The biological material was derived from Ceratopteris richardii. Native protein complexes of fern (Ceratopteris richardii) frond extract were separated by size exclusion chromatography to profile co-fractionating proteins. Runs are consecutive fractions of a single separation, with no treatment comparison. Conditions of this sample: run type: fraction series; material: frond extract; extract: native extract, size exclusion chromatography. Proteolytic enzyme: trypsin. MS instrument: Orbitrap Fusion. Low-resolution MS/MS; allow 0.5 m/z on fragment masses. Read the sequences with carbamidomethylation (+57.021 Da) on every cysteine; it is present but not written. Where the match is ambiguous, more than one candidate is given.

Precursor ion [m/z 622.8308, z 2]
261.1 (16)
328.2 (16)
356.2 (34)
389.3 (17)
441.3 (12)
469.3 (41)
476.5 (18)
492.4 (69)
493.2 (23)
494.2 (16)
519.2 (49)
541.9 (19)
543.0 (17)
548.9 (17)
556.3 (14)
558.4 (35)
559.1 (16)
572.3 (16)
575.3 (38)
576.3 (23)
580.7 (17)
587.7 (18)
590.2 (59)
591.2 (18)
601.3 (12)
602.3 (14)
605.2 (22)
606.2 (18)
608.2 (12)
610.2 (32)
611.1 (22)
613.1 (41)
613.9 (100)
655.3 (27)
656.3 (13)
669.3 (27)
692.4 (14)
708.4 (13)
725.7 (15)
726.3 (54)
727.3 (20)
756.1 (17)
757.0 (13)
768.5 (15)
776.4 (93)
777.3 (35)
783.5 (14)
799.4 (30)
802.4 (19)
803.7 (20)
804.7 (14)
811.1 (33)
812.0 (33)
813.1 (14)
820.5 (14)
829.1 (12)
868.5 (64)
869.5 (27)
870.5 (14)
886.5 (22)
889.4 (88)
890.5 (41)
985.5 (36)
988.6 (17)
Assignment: AGGAVIWAGTWR
Est. probability: 0.99
Monoisotopic mass: 1243.6462 Da | Explained intensity: 43% | Bond coverage: 6 of 11 | Protein: protein-serine/threonine phosphatase (KP509_13G081500, A0A8T2TF53) | Species: Ceratopteris richardii | Observed mass: 1243.647 Da
Peak annotations: prec-H2O 2+ 613.9, y6 776.4, y7 889.4, y5 590.2, b8 726.3, y4 519.2, y7 isotope 890.5, b6 469.3, y6 isotope 777.3, b5 356.2, b7 655.3, b8 isotope 727.3, y5 isotope 591.2, y8 988.6, a5 328.2, y5-H2O 572.3, b9 783.5, b7 isotope 656.3, b8-H2O 708.4